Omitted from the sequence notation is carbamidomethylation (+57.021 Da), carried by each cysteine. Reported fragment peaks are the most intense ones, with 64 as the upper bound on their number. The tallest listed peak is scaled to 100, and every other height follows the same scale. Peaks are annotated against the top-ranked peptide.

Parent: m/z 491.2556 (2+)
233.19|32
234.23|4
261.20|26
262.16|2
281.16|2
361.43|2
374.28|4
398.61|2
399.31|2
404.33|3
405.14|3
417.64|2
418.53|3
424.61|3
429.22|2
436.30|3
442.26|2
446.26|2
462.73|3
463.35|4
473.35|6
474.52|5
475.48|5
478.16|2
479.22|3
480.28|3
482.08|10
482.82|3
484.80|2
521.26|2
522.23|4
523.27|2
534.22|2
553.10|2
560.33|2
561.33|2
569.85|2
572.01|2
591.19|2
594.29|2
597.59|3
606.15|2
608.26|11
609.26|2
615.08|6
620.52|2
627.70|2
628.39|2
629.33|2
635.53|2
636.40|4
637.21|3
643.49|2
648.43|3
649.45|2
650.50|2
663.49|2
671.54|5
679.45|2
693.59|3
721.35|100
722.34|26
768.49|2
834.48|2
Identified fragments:
mz,ion
233.19,a2
261.20,y2 or b2
608.26,y5 or b5
721.35,y6 or b6
482.08,p-H2O++
Peptide call: MEIYALNK
Probability: 0.35
Measured neutral mass: 980.497 Da

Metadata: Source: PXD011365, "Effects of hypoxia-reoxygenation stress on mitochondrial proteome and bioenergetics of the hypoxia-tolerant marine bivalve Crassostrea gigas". The sample was sourced from Magallana gigas. Conditions of this sample: material: gill mitochondria; extract: phosphoprotein-enriched mitochondrial proteins. Cleaved with trypsin. Fragmentation: CID. Low-resolution MS/MS; allow 0.5 m/z on fragment masses.